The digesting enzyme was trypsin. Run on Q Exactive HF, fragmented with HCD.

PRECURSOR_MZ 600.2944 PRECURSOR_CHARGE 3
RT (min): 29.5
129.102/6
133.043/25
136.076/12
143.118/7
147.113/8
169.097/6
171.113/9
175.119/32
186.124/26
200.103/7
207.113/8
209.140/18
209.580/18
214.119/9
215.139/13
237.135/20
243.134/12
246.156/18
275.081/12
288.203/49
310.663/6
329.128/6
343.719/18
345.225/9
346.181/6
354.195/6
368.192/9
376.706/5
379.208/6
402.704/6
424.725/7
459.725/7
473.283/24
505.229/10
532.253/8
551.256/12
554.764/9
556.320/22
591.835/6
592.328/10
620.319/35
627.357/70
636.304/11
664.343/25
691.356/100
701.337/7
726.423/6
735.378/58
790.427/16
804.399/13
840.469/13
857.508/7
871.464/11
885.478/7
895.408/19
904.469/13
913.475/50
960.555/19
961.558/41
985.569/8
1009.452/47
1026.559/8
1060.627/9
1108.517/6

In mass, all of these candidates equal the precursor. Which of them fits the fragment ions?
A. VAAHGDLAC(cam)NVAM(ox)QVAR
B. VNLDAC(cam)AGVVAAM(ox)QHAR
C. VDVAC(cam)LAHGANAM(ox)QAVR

Chosen: A (VAAHGDLAC(cam)NVAM(ox)QVAR). The b and y ion matches total 21 for A, 3 for B and 9 for C.

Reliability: secure
Peak assignments: 133.04 -> imm C(cam); 143.12 -> a2; 171.11 -> b2; 175.12 -> y1; 186.12 -> int(NV-CO); 214.12 -> int(NV); 246.16 -> y2; 275.08 -> int(C(cam)N); 310.66 -> y5 2+; 345.23 -> y3; 346.18 -> y6 2+; 368.19 -> b8 2+; 379.21 -> b4; 473.28 -> y4; 505.23 -> b10 2+; 551.26 -> b6; 554.76 -> b11 2+; 556.32 -> y5-CH4SO; 620.32 -> y5; 627.36 -> y6-CH4SO; 664.34 -> b7; 691.36 -> y6; 726.42 -> y7-CH4SO; 735.38 -> b8; 790.43 -> y7; 840.47 -> y8-CH4SO; 895.41 -> b9; 904.47 -> y8; 1009.45 -> b10; 1108.52 -> b11